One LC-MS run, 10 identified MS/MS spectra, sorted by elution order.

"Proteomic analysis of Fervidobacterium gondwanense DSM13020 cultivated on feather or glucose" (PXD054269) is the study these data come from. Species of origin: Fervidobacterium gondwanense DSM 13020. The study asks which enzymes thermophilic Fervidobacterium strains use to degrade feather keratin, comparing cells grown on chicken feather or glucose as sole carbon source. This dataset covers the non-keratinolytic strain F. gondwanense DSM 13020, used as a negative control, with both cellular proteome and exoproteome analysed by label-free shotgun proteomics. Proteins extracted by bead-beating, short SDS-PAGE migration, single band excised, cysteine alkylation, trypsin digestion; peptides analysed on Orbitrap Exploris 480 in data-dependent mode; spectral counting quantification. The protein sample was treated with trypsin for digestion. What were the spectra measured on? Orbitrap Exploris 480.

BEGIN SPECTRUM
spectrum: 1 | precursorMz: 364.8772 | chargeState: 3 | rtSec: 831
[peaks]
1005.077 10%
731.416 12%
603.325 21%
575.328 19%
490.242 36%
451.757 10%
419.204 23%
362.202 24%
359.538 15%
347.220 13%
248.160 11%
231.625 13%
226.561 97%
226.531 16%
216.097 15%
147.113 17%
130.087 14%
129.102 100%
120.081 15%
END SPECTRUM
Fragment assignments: y1-H2O (129.102), b4 (490.242), y3 (362.202), b3 (419.204), b5 (603.325), a5 (575.328), y1 (147.113), immonium F (120.081), y1-NH3 (130.087), b6 (731.416), y2 (248.160)
Best candidate: FRDALKNTK
Probability correct: 99%
Modified residues: none
Elemental formula: C48H81N15O14
Calculated mass: 1091.6087 Da
Explained intensity: 61%
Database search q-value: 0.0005
Neutral mass: 1091.610 Da
Order not shown by the fragments: F1-D3

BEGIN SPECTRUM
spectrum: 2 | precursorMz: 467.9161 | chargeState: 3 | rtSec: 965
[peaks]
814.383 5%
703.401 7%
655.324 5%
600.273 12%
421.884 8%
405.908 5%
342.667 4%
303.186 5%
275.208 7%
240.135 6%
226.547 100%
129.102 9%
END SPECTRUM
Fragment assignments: b5 (600.273), y1-H2O (129.102), y2 (275.208), y6 (703.401), b7 (814.383)
Best candidate: ADREQVDALEKK
Probability correct: 90%
Modified residues: none
Elemental formula: C58H100N18O22
Calculated mass: 1400.7260 Da
Explained intensity: 23%
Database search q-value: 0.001
Neutral mass: 1400.726 Da
Order not shown by the fragments: A1-Q5, A8-E10

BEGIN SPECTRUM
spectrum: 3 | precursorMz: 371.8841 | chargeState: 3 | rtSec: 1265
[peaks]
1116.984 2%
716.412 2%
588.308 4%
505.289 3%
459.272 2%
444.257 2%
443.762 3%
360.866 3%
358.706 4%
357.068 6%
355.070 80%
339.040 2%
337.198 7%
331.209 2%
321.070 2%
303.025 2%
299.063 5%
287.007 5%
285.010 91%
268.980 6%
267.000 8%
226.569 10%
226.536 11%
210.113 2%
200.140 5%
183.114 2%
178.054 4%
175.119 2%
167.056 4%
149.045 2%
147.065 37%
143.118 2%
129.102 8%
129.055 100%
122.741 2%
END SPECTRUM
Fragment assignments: a2 (200.140), y5 (588.308), y6++ (358.706), y8++ (443.762), y6 (716.412), y3 (331.209), y4 (459.272), y1 (175.119)
Best candidate: NLGLKEQGVR
Probability correct: 90%
Modified residues: none
Elemental formula: C47H84N16O15
Calculated mass: 1112.6302 Da
Explained intensity: 6%
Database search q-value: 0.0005
Neutral mass: 1112.630 Da
Order not shown by the fragments: N1-L2, G3-L4, G8-V9

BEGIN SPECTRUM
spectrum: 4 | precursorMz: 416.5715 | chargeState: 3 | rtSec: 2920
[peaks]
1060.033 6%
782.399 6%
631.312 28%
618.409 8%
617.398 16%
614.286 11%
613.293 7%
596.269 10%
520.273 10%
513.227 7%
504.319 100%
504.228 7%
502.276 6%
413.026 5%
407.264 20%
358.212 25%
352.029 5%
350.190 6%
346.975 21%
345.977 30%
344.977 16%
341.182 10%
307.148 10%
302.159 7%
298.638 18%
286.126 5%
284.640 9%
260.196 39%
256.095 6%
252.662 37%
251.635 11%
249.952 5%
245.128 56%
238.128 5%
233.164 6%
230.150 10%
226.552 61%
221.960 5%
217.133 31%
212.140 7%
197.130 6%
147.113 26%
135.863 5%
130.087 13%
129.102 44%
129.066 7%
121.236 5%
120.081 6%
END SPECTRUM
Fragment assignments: y4 (504.319), internal PF (245.128), y1-H2O (129.102), y2 (260.196), y4++ (252.662), internal PF-CO (217.133), b6 (631.312), y1 (147.113), internal LPF (358.212), y3 (407.264), y5 (617.398), y1-NH3 (130.087), b6-NH3 (614.286), b6-H2O++ (307.148), b2 (230.150), b2-H2O (212.140), b6-H2O (613.293), immonium F (120.081)
Best candidate: TKDGTQLPFLK
Probability correct: 99%
Modified residues: none
Elemental formula: C57H94N14O17
Calculated mass: 1246.6921 Da
Explained intensity: 61%
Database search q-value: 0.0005
Neutral mass: 1246.693 Da
Order not shown by the fragments: T1-K2, D3-Q6

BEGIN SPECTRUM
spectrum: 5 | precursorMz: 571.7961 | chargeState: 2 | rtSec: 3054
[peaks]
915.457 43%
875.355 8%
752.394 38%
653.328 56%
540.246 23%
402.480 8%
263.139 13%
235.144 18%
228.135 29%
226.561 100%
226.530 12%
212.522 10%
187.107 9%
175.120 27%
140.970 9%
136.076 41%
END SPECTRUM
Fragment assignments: y5 (653.328), y7 (915.457), immonium Y (136.076), y6 (752.394), b3 (228.135), y1 (175.120), y4 (540.246), internal VY-CO (235.144), internal VY (263.139)
Best candidate: AGVYVISYDR
Probability correct: 99%
Modified residues: none
Elemental formula: C52H79N13O16
Calculated mass: 1141.5768 Da
Explained intensity: 65%
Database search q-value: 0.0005
Neutral mass: 1141.578 Da
Order not shown by the fragments: A1-V3, S7-D9

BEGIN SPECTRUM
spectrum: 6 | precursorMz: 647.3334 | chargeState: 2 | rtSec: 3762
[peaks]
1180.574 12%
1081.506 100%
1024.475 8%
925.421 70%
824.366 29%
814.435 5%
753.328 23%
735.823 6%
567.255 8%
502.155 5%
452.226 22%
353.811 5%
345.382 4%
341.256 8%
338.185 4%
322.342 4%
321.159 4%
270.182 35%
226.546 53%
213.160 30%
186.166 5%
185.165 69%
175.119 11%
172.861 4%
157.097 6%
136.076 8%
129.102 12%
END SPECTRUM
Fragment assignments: y9 (1081.506), y7 (925.421), a2 (185.165), b3 (270.182), b2 (213.160), y6 (824.366), y5 (753.328), y3 (452.226), y10 (1180.574), internal VG-CO (129.102), y1 (175.119), immonium Y (136.076), y4 (567.255), y8 (1024.475), internal VG (157.097), a2 isotope (186.166), y2 (338.185), y2-NH3 (321.159)
Best candidate: IVGVTAWDNYR
Probability correct: 99%
Modified residues: none
Elemental formula: C59H88N16O17
Calculated mass: 1292.6513 Da
Explained intensity: 83%
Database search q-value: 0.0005
Neutral mass: 1292.652 Da
Order not shown by the fragments: none

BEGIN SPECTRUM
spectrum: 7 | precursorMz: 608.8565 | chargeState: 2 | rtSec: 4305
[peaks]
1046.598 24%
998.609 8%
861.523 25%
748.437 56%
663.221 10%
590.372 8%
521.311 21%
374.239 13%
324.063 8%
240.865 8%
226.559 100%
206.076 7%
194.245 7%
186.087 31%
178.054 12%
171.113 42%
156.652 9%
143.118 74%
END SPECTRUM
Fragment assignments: a2 (143.118), y7 (748.437), b2 (171.113), internal GQ (186.087), y8 (861.523), y10 (1046.598), y4 (521.311), y3 (374.239)
Best candidate: AVGQLGAVFNIK
Probability correct: 90%
Modified residues: none
Elemental formula: C56H93N15O15
Calculated mass: 1215.6976 Da
Explained intensity: 62%
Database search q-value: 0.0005
Neutral mass: 1215.698 Da
Order not shown by the fragments: A1-V2, G3-Q4, G6-V8, N10-K12

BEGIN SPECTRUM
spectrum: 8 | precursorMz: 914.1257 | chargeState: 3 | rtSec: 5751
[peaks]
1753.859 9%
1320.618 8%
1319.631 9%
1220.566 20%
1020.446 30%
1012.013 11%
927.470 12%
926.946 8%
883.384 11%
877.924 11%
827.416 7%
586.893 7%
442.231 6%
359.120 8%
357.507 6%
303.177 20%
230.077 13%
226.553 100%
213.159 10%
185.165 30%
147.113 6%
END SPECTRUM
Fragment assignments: a2 (185.165), y8 (1020.446), y10 (1220.566), y2 (303.177), internal ND (230.077), y7 (883.384), y18++ (1012.013), b2 (213.159), y11 (1319.631), y15 (1753.859), internal NDE (359.120), b4 (442.231)
Best candidate: VLNDEFGIVTGYLVTVHSYTNDQR
Probability correct: 90%
Modified residues: none
Elemental formula: C122H186N32O40
Calculated mass: 2739.3504 Da
Explained intensity: 52%
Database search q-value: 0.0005
Neutral mass: 2739.355 Da
Order not shown by the fragments: V1-L2, N3-D4, E5-F6, G7-V9, T10-L13, T15-V16, S18-D22, Q23-R24

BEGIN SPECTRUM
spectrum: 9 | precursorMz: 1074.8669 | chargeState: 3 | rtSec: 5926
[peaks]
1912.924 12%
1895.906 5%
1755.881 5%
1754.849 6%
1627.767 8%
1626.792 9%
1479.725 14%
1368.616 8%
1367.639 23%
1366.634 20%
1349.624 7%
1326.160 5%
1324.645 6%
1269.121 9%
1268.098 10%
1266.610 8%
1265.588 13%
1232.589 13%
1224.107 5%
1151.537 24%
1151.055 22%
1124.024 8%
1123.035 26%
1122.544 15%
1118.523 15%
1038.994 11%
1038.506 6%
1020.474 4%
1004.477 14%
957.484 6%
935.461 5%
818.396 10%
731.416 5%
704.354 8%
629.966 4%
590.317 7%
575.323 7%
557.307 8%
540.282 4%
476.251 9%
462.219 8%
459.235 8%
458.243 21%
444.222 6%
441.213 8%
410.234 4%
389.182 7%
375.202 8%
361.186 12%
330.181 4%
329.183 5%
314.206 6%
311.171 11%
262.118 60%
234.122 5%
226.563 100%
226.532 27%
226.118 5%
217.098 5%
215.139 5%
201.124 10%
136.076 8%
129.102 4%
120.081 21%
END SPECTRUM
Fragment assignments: b2 (262.118), y11 isotope (1367.639), y20++ (1151.055), b4-H2O (458.243), immonium F (120.081), y11 (1366.634), y19++ (1122.544), y9 (1118.523), y12 (1479.725), y8 (1004.477), y10 (1265.588), y21++ (1232.589), y16 (1912.924), y22++ (1268.098), y7 (818.396), y2-NH3 (201.124), b4 (476.251), y13 (1626.792), b5-H2O (557.307), y4 (462.219), b3 (375.202), immonium Y (136.076), y6 (704.354), y11-NH3 (1349.624), internal AYGP (389.182), y5 (590.317), b5 (575.323), internal ITV (314.206), y14 (1754.849), y17++ (1038.506), y23++ (1324.645), internal GPA (226.118), a2 (234.122), internal IT (215.139), y16-NH3 (1895.906), y3-H2O (329.183), y1-H2O (129.102)
Best candidate: FNITVLAYGPAYGTQFITFNWNNKDEAK
Probability correct: 99%
Modified residues: none
Elemental formula: C151H216N36O43
Calculated mass: 3221.5822 Da
Explained intensity: 57%
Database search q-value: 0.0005
Neutral mass: 3221.579 Da
Order not shown by the fragments: F1-N2, P10-A11, G13-T14, D25-K28

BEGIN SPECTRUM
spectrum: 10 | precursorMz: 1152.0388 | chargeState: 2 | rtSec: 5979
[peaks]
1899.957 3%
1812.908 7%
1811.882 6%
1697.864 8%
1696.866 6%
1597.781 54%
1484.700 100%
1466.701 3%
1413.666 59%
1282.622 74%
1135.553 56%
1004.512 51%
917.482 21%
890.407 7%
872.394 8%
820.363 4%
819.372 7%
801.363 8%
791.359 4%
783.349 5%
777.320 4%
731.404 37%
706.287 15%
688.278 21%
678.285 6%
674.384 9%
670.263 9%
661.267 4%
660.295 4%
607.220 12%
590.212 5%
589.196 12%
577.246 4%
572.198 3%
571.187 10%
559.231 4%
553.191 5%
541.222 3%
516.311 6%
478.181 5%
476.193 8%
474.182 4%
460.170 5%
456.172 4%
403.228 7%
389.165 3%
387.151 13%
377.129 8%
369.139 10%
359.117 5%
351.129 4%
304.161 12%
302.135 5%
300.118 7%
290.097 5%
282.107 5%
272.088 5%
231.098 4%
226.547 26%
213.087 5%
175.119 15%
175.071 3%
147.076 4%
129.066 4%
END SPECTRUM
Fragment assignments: y13 (1484.700), y11 (1282.622), y12 (1413.666), y10 (1135.553), y14 (1597.781), y9 (1004.512), y7 (731.404), b7-H2O (688.278), y8 (917.482), y1 (175.119), b7 (706.287), b4-H2O (387.151), y2 (304.161), b6 (607.220), y6 (674.384), b8-H2O (801.363), b9-H2O (872.394), y15 isotope (1697.864), internal SSSD (377.129), b8 (819.372), b9 (890.407), y3 (403.228), b3-H2O (300.118), y16 (1811.882), y4 (516.311), y15 (1696.866), b2-H2O (213.087), internal SDV (302.135), internal SSD (290.097), internal SSD-H2O (272.088), b5-H2O (474.182), internal SS-CO (147.076), b2 (231.098), y13-H2O (1466.701), internal SS (175.071), internal SSDV (389.165)
Best candidate: ETSSSDVIAMFMSWGGTLVER
Probability correct: 99%
Modified residues: none
Elemental formula: C99H155N25O34S2
Calculated mass: 2302.0610 Da
Explained intensity: 80%
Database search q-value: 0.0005
Neutral mass: 2302.063 Da
Order not shown by the fragments: E1-T2, G16-T17